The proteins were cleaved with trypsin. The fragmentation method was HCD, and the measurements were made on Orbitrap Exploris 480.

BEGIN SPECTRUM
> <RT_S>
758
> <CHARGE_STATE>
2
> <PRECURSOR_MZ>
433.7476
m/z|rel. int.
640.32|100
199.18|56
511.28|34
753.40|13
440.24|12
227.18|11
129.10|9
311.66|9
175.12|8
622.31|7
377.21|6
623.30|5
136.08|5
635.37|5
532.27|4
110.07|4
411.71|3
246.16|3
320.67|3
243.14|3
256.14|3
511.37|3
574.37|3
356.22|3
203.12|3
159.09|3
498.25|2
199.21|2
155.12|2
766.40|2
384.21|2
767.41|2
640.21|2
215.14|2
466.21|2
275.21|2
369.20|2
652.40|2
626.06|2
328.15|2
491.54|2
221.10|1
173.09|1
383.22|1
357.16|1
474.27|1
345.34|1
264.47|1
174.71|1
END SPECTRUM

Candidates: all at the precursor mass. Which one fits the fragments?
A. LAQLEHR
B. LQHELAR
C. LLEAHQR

The answer is LLEAHQR, option C. Matches among the b and y ions: 3 for A, 4 for B and 10 for C.

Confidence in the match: almost certain, 99%
Ion assignments:
- y1 +R, 175.12
- y3 +HQ, 440.24
- y4 +A, 511.28
- y4^2, 256.14
- y5 +E, 640.32
- y5^2, 320.67
- y6 +L, 753.40
- y6^2, 377.21
- b2 +LL, 227.18
- b3 +E, 356.22
- y5-H2O, 622.31
- y5-NH3, 623.30
- y5-H2O^2, 311.66
- a2, 199.18
- int. LE-CO, 215.14
- int. LE, 243.14
- int. EAHQ, 466.21
- imm H, 110.07